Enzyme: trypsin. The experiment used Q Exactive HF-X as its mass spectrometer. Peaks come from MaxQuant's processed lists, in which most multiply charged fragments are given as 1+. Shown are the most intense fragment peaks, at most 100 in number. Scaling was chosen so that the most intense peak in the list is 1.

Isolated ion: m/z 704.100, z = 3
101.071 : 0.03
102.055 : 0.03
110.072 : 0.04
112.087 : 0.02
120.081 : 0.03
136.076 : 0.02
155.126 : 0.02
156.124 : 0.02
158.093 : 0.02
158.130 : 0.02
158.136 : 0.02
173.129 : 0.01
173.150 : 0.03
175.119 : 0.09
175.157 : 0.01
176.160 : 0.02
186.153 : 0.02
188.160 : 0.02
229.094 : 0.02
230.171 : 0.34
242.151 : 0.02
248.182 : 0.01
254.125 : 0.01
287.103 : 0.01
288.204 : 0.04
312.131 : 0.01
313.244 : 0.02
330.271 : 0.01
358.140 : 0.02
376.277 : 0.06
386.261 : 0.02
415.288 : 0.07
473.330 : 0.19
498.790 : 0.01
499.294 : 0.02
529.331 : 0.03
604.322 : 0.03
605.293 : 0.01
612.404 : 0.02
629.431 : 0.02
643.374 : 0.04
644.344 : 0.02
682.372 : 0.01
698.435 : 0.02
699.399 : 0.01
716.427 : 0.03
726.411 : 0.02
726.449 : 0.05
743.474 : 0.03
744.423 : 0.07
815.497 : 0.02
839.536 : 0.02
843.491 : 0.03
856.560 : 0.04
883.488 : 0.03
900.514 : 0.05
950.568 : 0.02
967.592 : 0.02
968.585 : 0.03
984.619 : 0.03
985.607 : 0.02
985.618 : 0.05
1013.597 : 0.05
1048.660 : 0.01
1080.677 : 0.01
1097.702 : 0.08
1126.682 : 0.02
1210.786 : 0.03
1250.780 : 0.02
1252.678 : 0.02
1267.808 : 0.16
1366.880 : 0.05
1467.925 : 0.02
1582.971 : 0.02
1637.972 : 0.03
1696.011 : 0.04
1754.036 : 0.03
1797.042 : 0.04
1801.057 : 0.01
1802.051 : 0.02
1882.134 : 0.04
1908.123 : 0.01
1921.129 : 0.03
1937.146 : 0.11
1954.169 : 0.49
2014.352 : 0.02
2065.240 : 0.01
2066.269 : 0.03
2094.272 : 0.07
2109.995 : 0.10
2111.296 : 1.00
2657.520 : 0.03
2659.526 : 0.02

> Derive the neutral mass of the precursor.
Subtract 1.00728 from the m/z and multiply the result by 3: 2109.278 Da.

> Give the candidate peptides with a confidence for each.
GK[TMT6plex]NNTVGLIQLNRPK[TMT6plex]
ID confidence: confident

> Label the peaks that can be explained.
376.277	y1
473.330	y2
629.431	y3
743.474	y4
856.560	y5
984.619	y6
1097.702	y7
1210.786	y8
1267.808	y9
1366.880	y10
1467.925	y11
1696.011	y13
415.288	b2
529.331	b3
643.374	b4
744.423	b5
843.491	b6
900.514	b7
1013.597	b8
1126.682	b9
1637.972	b13
612.404	y3-NH3
726.449	y4-NH3
839.536	y5-NH3
967.592	y6-NH3
1080.677	y7-NH3
1250.780	y9-NH3
726.411	b5-H2O
883.488	b7-NH3
498.790	b8-NH3++
716.427	a5
815.497	a6
985.607	a8
101.071	imm. Q
112.087	imm. R-NH3
230.171	whole tag

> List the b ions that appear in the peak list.
b2, b3, b4, b5, b6, b7, b8, b9 and b13.

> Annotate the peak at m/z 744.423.
You are looking at b5 at m/z 744.423, which corresponds to the first 5 residues (GKNNT), charge 1+.